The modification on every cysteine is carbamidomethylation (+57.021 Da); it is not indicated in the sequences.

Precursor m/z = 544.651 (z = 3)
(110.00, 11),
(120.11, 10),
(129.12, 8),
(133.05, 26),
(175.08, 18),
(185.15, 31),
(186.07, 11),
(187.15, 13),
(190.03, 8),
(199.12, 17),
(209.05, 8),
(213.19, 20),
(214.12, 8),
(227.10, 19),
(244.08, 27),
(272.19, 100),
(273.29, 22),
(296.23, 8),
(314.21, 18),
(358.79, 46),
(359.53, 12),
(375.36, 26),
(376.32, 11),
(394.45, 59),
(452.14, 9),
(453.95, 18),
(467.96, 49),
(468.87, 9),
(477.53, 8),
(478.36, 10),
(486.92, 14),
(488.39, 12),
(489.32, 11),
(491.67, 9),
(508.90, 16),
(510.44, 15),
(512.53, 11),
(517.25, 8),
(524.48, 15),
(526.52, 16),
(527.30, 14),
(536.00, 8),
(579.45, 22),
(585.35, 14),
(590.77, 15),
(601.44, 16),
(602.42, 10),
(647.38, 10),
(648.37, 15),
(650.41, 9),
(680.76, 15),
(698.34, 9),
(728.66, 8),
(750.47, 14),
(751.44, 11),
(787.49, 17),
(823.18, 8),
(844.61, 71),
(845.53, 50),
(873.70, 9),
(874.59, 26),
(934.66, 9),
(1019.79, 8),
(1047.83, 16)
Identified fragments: y1 +R 175.08, y2 +P 272.19, y4 +TD 488.39, y5 +P 585.35, y6 +L 698.34, b5 579.45, b6(2+) +H 358.79, b7 +A 787.49, b7(2+) 394.45, b8 +F 934.66, b8(2+) 467.96, b9(2+) +L 524.48, a1 129.12, imm H 110.00, imm F 120.11
Proposed peptides:
1. RPLVIHAFLPTDPR	confident, 99%
PTMs: none
Bond coverage: 8 of 13
Protein's organism: Toxoplasma gondii

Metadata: Species of origin: Toxoplasma gondii. The protein sample was treated with trypsin for digestion. The peptides were measured on Orbitrap Eclipse. Expect fragment mass errors of up to 0.5 m/z.